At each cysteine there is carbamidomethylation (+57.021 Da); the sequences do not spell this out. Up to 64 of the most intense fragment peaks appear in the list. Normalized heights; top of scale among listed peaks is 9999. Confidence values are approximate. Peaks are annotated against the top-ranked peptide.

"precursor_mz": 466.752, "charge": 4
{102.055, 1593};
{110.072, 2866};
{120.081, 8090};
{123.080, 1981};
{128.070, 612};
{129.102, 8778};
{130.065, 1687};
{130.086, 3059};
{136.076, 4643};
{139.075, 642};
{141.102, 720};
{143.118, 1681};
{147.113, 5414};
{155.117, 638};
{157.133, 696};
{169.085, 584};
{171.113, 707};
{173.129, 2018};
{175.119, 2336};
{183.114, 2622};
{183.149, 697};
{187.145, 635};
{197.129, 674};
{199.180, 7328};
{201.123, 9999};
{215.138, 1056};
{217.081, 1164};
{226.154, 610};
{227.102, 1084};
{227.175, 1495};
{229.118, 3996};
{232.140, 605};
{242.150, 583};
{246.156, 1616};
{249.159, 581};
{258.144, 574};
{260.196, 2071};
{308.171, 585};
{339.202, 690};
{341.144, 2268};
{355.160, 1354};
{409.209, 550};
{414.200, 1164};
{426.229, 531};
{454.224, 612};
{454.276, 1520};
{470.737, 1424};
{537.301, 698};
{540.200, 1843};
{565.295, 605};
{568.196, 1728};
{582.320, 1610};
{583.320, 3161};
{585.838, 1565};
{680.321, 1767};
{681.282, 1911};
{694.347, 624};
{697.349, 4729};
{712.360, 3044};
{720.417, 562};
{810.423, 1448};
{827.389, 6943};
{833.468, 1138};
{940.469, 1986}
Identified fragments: y1 at 147.113, y2 at 260.196, y4 at 454.276, y6 at 712.360, y7 at 827.389, y7(2+) at 414.200, y8 at 940.469, y8(2+) at 470.737, b2 at 229.118, b6 at 697.349, y1-H2O at 129.102, y1-NH3 at 130.086, y6-H2O at 694.347, b3-H2O at 339.202, b5-H2O at 565.295, b6-NH3 at 680.321, a2 at 201.123, int. IL-CO at 199.180, int. KP at 226.154, int. PE at 227.102, int. IL at 227.175, int. GHI at 308.171, int. PEN at 341.144, imm(E) at 102.055, imm(H) at 110.072
Rank 1: DLKPENILLDEEGHIK picked at isotope +1
Assignment confidence: strong
Modified residues: none | Chemical formula: C82H135N21O28 | Calculated mass: 1861.9785 Da | Share of listed intensity explained: 57% | Observed mass: 1862.979 Da (M+1 peak)

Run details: The biological material was derived from Homo sapiens. Protein cleavage by trypsin. The experiment used HCD for fragmentation.